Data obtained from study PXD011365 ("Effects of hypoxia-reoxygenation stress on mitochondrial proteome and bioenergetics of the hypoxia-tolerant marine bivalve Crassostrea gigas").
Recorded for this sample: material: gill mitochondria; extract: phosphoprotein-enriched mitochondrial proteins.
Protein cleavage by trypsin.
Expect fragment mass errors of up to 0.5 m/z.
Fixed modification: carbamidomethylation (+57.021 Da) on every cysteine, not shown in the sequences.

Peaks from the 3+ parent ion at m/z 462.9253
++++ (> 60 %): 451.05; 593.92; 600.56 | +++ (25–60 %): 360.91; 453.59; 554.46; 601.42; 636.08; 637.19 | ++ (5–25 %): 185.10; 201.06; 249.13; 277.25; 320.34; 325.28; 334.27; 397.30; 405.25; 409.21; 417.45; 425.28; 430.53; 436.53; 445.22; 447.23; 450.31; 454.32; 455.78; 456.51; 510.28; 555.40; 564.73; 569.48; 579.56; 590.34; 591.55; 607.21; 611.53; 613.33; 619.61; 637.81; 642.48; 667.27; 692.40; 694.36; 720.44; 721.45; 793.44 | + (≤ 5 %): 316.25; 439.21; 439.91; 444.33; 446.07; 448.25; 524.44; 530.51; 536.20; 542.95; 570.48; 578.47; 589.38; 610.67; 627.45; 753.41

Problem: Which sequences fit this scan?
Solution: LSTDHIPILYSK, probability 0.99

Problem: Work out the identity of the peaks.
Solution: {"b_2": 201.06, "b_6^2": 334.27, "y_6^2": 360.91, "y_3": 397.30, "y_4": 510.28, "b_5": 554.46, "b_5 M+1": 555.40, "y_10^2": 593.92, "y_11^2": 637.19, "b_6": 667.27, "y_6": 720.44, "y_6 M+1": 721.45}